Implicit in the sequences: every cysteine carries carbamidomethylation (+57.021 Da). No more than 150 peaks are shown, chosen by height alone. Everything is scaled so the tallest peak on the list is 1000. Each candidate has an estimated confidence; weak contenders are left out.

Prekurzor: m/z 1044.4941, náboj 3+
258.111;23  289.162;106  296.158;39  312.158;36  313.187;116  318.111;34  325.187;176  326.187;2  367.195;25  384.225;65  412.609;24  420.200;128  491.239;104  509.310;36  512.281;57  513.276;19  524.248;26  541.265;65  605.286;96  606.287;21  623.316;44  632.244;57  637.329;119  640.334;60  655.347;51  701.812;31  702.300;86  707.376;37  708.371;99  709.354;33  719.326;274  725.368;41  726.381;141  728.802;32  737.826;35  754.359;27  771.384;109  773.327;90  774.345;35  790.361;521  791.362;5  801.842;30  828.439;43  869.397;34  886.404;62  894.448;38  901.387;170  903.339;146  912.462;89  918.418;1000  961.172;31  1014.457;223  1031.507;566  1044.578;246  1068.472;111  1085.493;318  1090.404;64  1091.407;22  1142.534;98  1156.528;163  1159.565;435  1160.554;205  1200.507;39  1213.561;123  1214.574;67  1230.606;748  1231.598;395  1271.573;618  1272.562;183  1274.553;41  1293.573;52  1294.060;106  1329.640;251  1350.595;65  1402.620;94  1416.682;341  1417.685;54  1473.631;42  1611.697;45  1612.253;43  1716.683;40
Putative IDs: {"QAIAQQMDQAADMAELSVAQIQANNAMNR": "99%"}
Error: +0.3 ppm | Source protein: Vacuolar protein-sorting-associated protein 46 (SMACR_06857, A0A8S8ZNF4) | Taxon: Sordaria macrospora | Neutral mass: 3130.460 Da | Stretches of unproven order: Q1-I3, E15-L16, S17-V18, N28-R29
Peaks accounted for: 258.111 is internal AAD; 289.162 is y2; 296.158 is b3-NH3; 313.187 is b3; 318.111 is internal ADM; 367.195 is b4-NH3; 384.225 is b4; 420.200 is y3; 491.239 is y4; 512.281 is b5; 605.286 is y5; 606.287 is y5 isotope; 623.316 is b6-NH3; 640.334 is b6; 702.300 is y6-NH3; 719.326 is y6; 754.359 is b7-NH3; 771.384 is b7; 773.327 is y7-NH3; 790.361 is y7; 791.362 is y7 isotope; 869.397 is b8-NH3; 886.404 is b8; 901.387 is y8-NH3; 918.418 is y8; 1014.457 is b9; 1031.507 is y9; 1068.472 is b10-NH3; 1085.493 is b10; 1142.534 is y10-NH3; 1156.528 is b11; 1159.565 is y10; 1213.561 is y11-NH3; 1214.574 is y11-NH3 isotope; 1230.606 is y11; 1271.573 is b12; 1402.620 is b13; 1416.682 is y13; 1417.685 is y13 isotope; 1473.631 is b14

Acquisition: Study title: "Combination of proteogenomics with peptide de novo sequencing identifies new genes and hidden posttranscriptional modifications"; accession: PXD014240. This one is from Sordaria macrospora. The sample was digested using trypsin.